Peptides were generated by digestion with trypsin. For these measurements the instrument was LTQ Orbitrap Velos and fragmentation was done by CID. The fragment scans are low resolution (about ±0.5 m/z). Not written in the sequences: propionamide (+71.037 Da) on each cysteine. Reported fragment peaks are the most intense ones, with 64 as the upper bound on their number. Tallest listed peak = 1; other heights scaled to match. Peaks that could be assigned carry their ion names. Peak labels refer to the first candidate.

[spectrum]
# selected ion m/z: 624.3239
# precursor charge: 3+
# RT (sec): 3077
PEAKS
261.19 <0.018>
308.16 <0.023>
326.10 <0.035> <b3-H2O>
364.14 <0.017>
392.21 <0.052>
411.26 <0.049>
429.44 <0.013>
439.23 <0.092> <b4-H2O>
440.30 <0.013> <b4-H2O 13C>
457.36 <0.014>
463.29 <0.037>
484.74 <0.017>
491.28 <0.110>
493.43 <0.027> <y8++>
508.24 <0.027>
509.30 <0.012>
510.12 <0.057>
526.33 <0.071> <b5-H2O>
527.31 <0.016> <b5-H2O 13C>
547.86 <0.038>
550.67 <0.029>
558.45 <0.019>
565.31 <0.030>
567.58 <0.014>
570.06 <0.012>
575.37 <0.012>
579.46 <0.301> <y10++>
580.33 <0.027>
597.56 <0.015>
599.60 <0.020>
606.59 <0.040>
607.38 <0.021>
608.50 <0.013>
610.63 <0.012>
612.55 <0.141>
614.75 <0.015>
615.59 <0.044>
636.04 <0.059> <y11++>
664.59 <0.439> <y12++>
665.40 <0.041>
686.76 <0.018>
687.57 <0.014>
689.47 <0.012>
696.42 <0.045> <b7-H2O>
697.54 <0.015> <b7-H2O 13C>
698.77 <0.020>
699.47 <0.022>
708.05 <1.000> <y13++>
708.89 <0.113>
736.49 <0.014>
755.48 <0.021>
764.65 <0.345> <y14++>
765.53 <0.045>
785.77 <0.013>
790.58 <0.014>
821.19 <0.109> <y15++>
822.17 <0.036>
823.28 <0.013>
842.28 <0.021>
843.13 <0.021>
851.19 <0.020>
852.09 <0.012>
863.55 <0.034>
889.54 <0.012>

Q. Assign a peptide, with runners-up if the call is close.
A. ETIISGLGDQHIDVM(ox)VK
Reliability: 99%
Alternative assignments: none in contention

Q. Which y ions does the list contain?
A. y8, y10, y11, y12, y13, y14 and y15.

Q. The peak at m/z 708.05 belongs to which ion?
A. m/z 708.05 = y13++; the last 13 residues (SGLGDQHIDVMVK), charge 2+.

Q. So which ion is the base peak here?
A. The peak at m/z 708.05 is the ion y13++, which here means the last 13 residues (SGLGDQHIDVMVK), charge 2+.

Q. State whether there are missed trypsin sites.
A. There are none.